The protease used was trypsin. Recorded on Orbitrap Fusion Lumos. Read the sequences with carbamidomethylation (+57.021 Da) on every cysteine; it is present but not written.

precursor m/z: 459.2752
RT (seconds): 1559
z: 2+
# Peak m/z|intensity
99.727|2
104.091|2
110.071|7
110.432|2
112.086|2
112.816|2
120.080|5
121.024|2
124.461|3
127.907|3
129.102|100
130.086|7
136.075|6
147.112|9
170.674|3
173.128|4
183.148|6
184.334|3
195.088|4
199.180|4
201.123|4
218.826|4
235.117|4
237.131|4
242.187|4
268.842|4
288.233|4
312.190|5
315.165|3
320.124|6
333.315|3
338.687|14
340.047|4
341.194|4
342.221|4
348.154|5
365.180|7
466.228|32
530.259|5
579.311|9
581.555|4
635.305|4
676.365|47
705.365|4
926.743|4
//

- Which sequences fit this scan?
  LKPITW(+31.99)K (90%)

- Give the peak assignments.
  y1-H2O 129.102 | y1-NH3 130.086 | y1 147.112 | b2 242.187 | int PIT 312.190 | y5^2 338.687 | y2-NH3 348.154 | y2 365.180 | y3 466.228 | int PITW(+31.99) 530.259 | y4 579.311 | y5 676.365

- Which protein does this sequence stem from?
  Hypothetical lipoprotein (Fjoh_0625, A5FMA3), residues 200 to 206.

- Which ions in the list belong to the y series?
  y1, y2, y3, y4 and y5.